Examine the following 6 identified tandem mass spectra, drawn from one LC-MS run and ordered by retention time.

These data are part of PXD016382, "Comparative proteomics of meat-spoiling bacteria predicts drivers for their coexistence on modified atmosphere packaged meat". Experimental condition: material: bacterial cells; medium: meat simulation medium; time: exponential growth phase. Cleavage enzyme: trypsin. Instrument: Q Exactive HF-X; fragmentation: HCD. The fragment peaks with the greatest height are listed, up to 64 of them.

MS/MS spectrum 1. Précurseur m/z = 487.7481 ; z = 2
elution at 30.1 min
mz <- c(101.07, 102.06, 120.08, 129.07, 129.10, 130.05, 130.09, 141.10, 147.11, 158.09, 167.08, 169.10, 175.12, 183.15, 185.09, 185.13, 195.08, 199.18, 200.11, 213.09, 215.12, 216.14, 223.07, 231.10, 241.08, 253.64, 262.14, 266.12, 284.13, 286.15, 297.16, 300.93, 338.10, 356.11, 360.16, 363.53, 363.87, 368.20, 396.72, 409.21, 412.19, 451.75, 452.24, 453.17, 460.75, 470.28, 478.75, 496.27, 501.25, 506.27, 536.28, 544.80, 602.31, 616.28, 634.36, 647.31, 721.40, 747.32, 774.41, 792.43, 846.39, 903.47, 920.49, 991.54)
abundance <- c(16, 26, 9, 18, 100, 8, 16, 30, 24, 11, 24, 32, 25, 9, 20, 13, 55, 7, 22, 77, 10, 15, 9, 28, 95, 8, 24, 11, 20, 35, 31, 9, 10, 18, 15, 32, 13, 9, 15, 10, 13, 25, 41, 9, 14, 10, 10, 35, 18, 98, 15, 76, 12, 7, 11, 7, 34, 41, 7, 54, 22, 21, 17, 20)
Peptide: KVMDYYR (0.90)
Annotated peaks:
  158.09 y1-NH3
  175.12 y1
  501.25 y3
  616.28 y4
  747.32 y5
  846.39 y6
Probable second peptide in the scan: EEDPAQASKPFDK (3+), giving y1 147.11, y2 262.14, y3 409.21, y4 506.27, y5 634.36, y6 721.40, y7 792.43, y8 920.49, y9 991.54

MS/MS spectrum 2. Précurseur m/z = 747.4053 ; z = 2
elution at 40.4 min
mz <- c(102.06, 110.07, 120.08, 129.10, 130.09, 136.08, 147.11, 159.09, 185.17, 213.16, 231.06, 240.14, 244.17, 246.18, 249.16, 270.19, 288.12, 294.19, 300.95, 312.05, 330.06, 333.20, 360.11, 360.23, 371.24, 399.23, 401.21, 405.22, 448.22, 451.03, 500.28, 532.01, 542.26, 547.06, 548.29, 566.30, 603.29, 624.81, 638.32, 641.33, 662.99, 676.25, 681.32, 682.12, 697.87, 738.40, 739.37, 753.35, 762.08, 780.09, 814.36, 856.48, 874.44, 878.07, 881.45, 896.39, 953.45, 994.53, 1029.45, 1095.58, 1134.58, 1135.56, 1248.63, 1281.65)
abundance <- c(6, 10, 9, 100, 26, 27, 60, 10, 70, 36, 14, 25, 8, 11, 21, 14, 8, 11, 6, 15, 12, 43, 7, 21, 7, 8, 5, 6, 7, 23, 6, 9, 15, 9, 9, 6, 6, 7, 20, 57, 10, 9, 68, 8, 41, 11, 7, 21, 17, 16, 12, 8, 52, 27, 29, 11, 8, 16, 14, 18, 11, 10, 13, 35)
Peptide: VLGETLKDYDNVK (0.99)
Annotated peaks:
  102.06 imm. E
  129.10 y1-H2O
  130.09 y1-NH3
  136.08 imm. Y
  147.11 y1
  185.17 a2
  213.16 b2
  246.18 y2
  270.19 b3
  288.12 int GET
  360.23 y3
  371.24 b7++
  399.23 b4
  401.21 int LGET
  500.28 b5
  548.29 y9++
  624.81 b11++
  638.32 y5
  641.33 y11++
  697.87 y12++
  738.40 parent-H2O++
  753.35 y6
  856.48 b8
  881.45 y7
  994.53 y8
  1095.58 y9
  1134.58 b10
  1248.63 b11
  1281.65 y11

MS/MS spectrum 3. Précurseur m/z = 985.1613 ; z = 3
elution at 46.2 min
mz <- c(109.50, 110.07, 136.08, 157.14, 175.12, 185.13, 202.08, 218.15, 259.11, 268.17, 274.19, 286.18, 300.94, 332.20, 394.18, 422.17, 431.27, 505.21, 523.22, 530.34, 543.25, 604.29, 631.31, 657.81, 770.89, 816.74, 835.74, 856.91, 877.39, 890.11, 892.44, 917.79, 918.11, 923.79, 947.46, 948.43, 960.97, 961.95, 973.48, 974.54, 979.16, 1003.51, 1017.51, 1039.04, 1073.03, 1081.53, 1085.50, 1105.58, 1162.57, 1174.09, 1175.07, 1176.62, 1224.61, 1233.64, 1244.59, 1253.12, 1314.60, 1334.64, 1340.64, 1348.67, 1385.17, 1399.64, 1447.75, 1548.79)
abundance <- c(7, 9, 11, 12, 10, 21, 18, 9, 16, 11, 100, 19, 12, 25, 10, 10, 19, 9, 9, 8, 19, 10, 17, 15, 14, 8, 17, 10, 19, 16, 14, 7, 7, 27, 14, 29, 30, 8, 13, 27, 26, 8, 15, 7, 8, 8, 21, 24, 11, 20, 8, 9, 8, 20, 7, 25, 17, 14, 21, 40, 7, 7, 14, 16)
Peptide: LATYGTGQQLHAGDLIGTAHAMDQNDVR (0.99)
Annotated peaks:
  110.07 imm. H
  136.08 imm. Y
  157.14 a2
  175.12 y1
  185.13 b2
  268.17 b3-H2O
  274.19 y2
  286.18 b3
  543.25 y9++
  657.81 y12++
  770.89 y14++
  856.91 y16++
  877.39 y7
  890.11 y25+++
  892.44 y17++
  923.79 y26+++
  947.46 y27+++
  948.43 y8
  960.97 y18++
  979.16 parent-H2O+++
  1003.51 b20++
  1017.51 y19++
  1039.04 b21++
  1073.03 y20-NH3++
  1081.53 y20++
  1085.50 y9
  1174.09 y22++
  1224.61 y23++
  1244.59 y24-NH3++
  1253.12 y24++
  1314.60 y12
  1334.64 y25++
  1340.64 b26++
  1385.17 y26++

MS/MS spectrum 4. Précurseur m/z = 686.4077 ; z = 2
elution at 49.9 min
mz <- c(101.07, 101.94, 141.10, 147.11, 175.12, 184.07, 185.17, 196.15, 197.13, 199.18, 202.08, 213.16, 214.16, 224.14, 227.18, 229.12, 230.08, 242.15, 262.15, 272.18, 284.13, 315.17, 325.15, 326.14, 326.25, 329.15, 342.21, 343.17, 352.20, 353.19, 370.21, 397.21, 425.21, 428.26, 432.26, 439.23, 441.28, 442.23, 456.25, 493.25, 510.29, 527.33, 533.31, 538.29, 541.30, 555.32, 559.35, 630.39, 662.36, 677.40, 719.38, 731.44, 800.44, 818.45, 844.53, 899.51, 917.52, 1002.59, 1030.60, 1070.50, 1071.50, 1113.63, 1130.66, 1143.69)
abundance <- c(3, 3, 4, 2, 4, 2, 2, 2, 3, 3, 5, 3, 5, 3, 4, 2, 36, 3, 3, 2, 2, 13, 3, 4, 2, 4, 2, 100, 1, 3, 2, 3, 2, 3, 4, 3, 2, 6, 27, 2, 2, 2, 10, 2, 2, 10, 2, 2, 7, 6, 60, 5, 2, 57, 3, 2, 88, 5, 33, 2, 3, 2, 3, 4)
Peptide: QLQGTITAGELLK (0.90)
Annotated peaks:
  101.07 a1
  147.11 y1
  214.16 a2
  224.14 b2-H2O
  242.15 b2
  352.20 b3-H2O
  353.19 b3-NH3
  370.21 b3
  559.35 y5
  630.39 y6
  677.40 parent-H2O++
  731.44 y7
  844.53 y8
  1002.59 y10
  1113.63 y11-NH3
  1130.66 y11
Probable second peptide in the scan: NDLIVVGETGLSR (2+), giving y1 175.12, b2 230.08, y2 262.15, b3 343.17, y4 432.26, b4 456.25, y5 533.31, b5 555.32, y6 662.36, y7 719.38, y8 818.45, y9 917.52, y10 1030.60, y11 1143.69

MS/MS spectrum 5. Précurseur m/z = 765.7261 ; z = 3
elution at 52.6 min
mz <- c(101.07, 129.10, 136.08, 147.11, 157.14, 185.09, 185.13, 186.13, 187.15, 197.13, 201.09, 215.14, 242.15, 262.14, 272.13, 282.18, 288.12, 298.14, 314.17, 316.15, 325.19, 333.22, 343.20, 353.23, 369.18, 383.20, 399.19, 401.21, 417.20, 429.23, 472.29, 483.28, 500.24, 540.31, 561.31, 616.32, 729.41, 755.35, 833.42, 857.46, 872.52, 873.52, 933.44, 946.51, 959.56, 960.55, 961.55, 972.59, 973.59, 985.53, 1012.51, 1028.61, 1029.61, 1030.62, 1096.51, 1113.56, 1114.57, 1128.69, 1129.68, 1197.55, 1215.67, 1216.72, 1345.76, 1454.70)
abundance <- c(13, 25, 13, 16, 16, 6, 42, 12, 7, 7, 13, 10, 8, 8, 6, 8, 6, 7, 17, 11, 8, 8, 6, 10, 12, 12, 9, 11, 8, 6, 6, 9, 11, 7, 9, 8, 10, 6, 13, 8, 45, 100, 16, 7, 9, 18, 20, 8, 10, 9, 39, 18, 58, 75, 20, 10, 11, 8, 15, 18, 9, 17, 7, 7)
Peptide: LKDMQIQQLTYDQEWLDK (0.90)
Annotated peaks:
  101.07 imm. Q
  129.10 y1-H2O
  136.08 imm. Y
  147.11 y1
  262.14 y2
  401.21 y6-NH3++
  429.23 b7++
  561.31 y4
  616.32 b5
  729.41 b6
  857.46 b7
  933.44 y7
  985.53 b8
  1096.51 y8
  1197.55 y9
Probable second peptide in the scan: IAESVGVPLSEISVK (2+), giving b2 185.13, b3 314.17, y3 333.22, y8 872.52, y10 1028.61

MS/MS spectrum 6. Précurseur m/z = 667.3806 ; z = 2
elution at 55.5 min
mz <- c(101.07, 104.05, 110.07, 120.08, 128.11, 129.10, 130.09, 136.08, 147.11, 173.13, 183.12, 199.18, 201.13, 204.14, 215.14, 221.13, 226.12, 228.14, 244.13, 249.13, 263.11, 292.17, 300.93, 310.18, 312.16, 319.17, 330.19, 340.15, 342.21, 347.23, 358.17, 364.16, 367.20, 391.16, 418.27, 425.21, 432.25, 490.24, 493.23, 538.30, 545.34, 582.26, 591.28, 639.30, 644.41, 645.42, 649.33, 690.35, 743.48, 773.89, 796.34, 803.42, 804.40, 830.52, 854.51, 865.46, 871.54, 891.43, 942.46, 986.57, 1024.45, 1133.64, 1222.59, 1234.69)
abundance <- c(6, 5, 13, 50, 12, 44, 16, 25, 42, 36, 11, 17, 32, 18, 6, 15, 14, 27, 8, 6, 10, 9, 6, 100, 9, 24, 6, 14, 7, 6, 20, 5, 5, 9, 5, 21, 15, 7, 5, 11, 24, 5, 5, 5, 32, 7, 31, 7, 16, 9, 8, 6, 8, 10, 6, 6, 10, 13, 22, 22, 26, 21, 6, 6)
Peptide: VTFDQVVLIDGK (0.99)
Annotated peaks:
  101.07 imm. Q
  120.08 imm. F
  129.10 y1-H2O
  130.09 y1-NH3
  147.11 y1
  173.13 a2
  183.12 b2-H2O
  201.13 b2
  204.14 y2
  319.17 y3
  330.19 b3-H2O
  342.21 int LID
  364.16 int TFD
  432.25 y4
  490.24 int FDQV
  545.34 y5
  591.28 b5
  644.41 y6
  743.48 y7
  854.51 y8-NH3
  871.54 y8
  986.57 y9
  1133.64 y10
  1234.69 y11